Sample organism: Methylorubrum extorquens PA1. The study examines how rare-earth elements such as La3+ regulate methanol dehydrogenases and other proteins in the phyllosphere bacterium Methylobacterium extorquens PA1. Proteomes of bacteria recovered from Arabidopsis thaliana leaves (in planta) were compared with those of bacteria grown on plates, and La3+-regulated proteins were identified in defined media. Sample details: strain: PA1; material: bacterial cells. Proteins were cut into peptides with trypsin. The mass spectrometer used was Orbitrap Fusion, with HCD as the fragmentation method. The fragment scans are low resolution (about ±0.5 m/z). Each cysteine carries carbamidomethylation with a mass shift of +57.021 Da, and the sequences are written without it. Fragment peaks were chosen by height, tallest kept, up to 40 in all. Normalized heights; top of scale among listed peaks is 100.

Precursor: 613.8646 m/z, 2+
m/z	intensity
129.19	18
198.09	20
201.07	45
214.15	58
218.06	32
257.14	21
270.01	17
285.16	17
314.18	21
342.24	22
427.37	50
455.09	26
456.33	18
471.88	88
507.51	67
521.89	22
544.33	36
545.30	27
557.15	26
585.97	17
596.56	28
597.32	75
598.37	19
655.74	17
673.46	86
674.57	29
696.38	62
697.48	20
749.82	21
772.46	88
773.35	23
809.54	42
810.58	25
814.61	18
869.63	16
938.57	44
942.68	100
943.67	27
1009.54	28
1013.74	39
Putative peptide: GGVAGLVELQRK
Confidence: 0.99
Modifications: none
Elemental formula: C53H95N17O16
Monoisotopic mass: 1225.7143 Da
Mass error: +0.3 ppm
Intensity explained: 54%
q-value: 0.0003
Stretches of unproven order: L9-K12
Peaks accounted for:
mz,ion
544.33,y4
673.46,y5
772.46,y6
942.68,y8
471.88,y8^2
1013.74,y9
507.51,y9^2
557.15,y10^2
214.15,b3
285.16,b4
342.24,b5
455.09,b6
129.19,y1-18
257.14,a4
314.18,a5
674.57,y5 M+1
773.35,y6 M+1
943.67,y8 M+1